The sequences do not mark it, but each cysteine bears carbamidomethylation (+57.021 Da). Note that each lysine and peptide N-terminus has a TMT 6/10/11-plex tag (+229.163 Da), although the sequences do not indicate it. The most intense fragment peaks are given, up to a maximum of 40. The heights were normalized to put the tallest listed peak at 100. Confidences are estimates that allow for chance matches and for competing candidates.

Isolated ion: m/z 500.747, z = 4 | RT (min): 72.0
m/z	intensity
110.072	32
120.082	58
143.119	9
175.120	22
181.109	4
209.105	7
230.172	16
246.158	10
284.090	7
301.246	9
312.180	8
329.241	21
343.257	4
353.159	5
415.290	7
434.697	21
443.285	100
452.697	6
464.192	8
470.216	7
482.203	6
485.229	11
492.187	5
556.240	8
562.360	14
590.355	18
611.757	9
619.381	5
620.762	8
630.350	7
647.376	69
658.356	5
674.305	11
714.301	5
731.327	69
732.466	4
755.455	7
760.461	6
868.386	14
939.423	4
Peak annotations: 175.12 y1+ +R; 312.18 y2+ +H; 674.31 y5+ +GDW(kyn); 731.33 y6+ +G; 868.39 y7+ +H; 434.70 y7++; 939.42 y8+ +A; 470.22 y8++; 556.24 y10++ +GD; 620.76 y11++ +E; 329.24 b1+ +V; 443.29 b2+ +N; 590.36 b3+ +F; 647.38 b4+ +G; 760.46 b5+ +I; 485.23 y3-NH3+; 714.30 y6-NH3+; 611.76 y11-H2O++; 630.35 b4-NH3+; 301.25 a1+; 415.29 a2+; 562.36 a3+; 619.38 a4+; 732.47 a5+; 181.11 internal-AH-CO; 209.11 internal-AH; 110.07 imm(H); 120.08 imm(F); 230.17 intact tag
Proposed sequence: VNFGIEGDAHGGDW(kyn)HR
How sure: high
PTMs: oxidation to kynurenine on W14
Formula: C84[13C]4H127N26[15N]O27
Protein match: MOSC domain containing protein (Dhaf_1402, B8FNT3)
Position in protein: 27-42
Protein's organism: Desulfitobacterium hafniense
Precursor neutral mass: 1998.959 Da

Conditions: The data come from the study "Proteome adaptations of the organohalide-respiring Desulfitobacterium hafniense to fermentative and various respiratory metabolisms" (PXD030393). Origin (species): Desulfitobacterium hafniense DCB-2. Enzymatic digestion was performed using trypsin. Fragmentation by HCD; spectra measured on Orbitrap Fusion Lumos.